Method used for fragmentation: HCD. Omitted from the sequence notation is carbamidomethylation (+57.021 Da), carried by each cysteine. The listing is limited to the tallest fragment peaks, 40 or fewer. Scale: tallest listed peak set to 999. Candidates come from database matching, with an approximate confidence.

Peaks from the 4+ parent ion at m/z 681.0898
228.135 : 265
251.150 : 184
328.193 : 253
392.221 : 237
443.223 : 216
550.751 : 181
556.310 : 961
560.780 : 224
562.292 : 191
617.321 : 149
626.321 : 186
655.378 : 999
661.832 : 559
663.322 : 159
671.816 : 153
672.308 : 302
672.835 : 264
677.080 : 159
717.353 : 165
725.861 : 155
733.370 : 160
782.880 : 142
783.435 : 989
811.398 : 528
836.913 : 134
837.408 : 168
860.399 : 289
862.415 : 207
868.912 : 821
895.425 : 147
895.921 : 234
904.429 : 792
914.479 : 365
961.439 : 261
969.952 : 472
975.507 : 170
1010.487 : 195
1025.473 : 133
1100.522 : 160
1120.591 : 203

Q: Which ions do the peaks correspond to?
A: {"b6": 655.378, "b7": 783.435, "b5": 556.310, "y16(2+)": 868.912, "y17(2+)": 904.429, "y12(2+)": 661.832, "y15(2+)": 811.398, "y18(2+)": 969.952, "b8": 914.479, "y16-NH3(2+)": 860.399, "int. VQ": 228.135, "y18-NH3(2+)": 961.439, "b6(2+)": 328.193, "b7(2+)": 392.221, "y17-NH3(2+)": 895.921, "b4": 443.223, "y9": 1010.487, "y10(2+)": 562.292, "y11(2+)": 626.321, "int. HL": 251.150, "y16-CH4SO(2+) M+1": 837.408, "y13-NH3(2+)": 717.353, "y13(2+)": 725.861, "y11-H2O(2+)": 617.321, "y17-H2O(2+)": 895.425, "y14(2+)": 782.880, "y16-CH4SO(2+)": 836.913, "y19-NH3(2+)": 1025.473}

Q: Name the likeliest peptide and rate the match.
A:
1. KENALVQMADGNQAQLAM[Oxidation]SHLNGHK	0.99